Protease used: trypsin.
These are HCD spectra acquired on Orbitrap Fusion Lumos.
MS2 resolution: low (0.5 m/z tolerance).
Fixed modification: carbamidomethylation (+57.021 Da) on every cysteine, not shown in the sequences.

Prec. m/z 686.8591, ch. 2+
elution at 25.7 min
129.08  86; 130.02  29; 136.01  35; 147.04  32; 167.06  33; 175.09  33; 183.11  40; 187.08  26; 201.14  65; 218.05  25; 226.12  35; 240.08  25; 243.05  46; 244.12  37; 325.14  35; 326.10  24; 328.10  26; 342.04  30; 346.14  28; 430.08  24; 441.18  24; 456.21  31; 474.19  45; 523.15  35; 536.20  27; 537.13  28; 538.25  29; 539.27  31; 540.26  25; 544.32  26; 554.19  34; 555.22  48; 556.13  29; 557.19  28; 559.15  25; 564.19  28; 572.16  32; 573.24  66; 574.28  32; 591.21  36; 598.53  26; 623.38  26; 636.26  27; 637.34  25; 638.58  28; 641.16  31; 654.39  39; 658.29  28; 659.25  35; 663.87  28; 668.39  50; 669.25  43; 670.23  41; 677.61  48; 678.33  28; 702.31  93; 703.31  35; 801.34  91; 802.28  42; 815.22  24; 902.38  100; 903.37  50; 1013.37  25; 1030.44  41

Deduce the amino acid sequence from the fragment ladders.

Precursor record: m/z 686.8591 | charge 2+ | neutral mass 1371.704 Da.

y ions, from the C-terminus, starting at water plus a proton (19.018):
y1 147.04: +128.02 = K/Q
y2 218.05: +71.01 = A
y3 346.14: +128.09 = K/Q
y4 474.19: +128.05 = K/Q
y5 573.24: +99.05 = V
y6 702.31: +129.07 = E
y7 801.34: +99.03 = V
y8 902.38: +101.04 = T
y9 1030.44: +128.06 = K/Q
Beyond the last y ion, up to the whole peptide (MH+): 342.27 = possibly R + W (order not shown)

Reading, N- to C-terminus: [342.27](K/Q)TVEV(K/Q)(K/Q)A(K/Q) (unresolved stretches are given as masses).

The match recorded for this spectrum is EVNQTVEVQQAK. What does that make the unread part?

342.27 Da is EVN, whose residues add up to 342.154.
Calculated mass 1371.699 Da; observed 1371.704 Da.

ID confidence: 98%
Assigned peaks: 902.38 [y8] | 702.31 [y6] | 801.34 [y7] | 573.24 [y5] | 201.14 [a2] | 903.37 [y8 M+1] | 677.61 [prec-H2O 2+] | 555.22 [y5-H2O or b5-NH3] | 474.19 [y4] | 802.28 [y7 M+1] | 1030.44 [y9] | 703.31 [y6 M+1] | 554.19 [b5-H2O] | 572.16 [b5] | 147.04 [y1] | 574.28 [y5 M+1] | 456.21 [y4-H2O] | 346.14 [y3] | 328.10 [y3-H2O] | 218.05 [y2] | 1013.37 [y9-NH3]